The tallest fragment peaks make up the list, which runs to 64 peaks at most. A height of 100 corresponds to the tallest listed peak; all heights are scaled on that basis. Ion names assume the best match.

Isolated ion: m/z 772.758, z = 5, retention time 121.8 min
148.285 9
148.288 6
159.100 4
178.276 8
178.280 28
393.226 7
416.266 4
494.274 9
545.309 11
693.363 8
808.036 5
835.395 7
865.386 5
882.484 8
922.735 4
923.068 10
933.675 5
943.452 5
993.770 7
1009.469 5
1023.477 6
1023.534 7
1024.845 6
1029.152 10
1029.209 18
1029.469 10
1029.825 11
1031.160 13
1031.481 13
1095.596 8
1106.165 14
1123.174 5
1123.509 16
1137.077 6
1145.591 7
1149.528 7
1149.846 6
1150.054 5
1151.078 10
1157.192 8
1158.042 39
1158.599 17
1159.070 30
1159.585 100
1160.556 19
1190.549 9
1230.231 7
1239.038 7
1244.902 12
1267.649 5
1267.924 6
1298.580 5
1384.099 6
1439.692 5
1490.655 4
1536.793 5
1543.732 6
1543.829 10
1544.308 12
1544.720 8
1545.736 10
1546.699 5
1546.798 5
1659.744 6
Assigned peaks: [(393.226, "z3"), (494.274, "z4"), (835.395, "z7"), (693.363, "z12²⁺"), (808.036, "z20³⁺"), (865.386, "z22³⁺"), (922.735, "z24³⁺"), (993.770, "z26³⁺"), (1106.165, "z29³⁺"), (416.266, "c3"), (545.309, "c4"), (882.484, "c7"), (1095.596, "c9"), (1267.649, "c11"), (1439.692, "c13"), (1009.469, "c26³⁺"), (1123.174, "c29³⁺"), (923.068, "z24³⁺+i"), (1123.509, "c29³⁺+i")]
Potential peptides: {"IVWESLHNVDGDGNFC(+57.02)DSEFHLRPPSDPETVYK": "fairly confident, 90%"}
PTMs: carbamidomethylation on C16
Calculated mass: 3858.7584 Da
Explained intensity: 21%
Cleavages seen: 10 of 32
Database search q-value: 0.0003
Protein: Ubiquitin carboxyl-terminal hydrolase MINDY-2 (Mindy2, Q6PDI6)
Location: 452-484

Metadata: This one is from Mus musculus. Conditions of this sample: material: hippocampal synaptosomes; treatment: DSSO cross-linking. The sample was digested using trypsin. Note that the data were acquired on LTQ Orbitrap with ETD fragmentation.